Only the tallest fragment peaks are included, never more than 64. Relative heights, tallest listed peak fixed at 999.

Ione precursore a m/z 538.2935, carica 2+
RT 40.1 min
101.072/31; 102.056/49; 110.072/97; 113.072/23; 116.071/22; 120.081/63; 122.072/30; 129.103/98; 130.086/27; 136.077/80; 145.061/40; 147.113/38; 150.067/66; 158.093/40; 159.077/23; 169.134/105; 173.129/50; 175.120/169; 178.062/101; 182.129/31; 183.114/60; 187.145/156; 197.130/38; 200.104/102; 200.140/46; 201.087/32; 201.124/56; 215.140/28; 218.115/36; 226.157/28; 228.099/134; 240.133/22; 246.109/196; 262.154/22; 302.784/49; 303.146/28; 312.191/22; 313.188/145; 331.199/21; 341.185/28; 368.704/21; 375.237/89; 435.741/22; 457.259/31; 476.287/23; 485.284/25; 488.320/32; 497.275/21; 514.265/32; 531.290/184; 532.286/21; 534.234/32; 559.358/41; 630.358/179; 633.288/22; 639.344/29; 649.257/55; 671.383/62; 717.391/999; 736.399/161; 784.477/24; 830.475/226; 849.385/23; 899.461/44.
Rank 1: SGTISVNT[Formyl]LR, probability 0.85
Chemical formula: C44H78N14O17
Monoisotopic mass: 1074.5669 Da
Error: +5.1 ppm
Bonds covered: 6 of 9
Precursor neutral mass: 1074.572 Da
Residues the ladder does not order: S1-G2, N7-L9
Explained peaks:
717.391: y6
830.475: y7
246.109: b3
531.290: y4
630.358: y5
175.120: y1
187.145: int. TI-CO
228.099: b3-H2O
183.114: int. IS-H2O
201.124: int. IS
173.129: int. IS-CO
158.093: y1-NH3
145.061: b2
197.130: int. TI-H2O
218.115: a3
514.265: y4-NH3
457.259: y8-H2O 2+
215.140: int. TI
341.185: b4-H2O
159.077: int. GT

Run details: The study's record names Mus musculus and Rattus norvegicus. Proteins were digested with trypsin. The peptide ions were fragmented by HCD.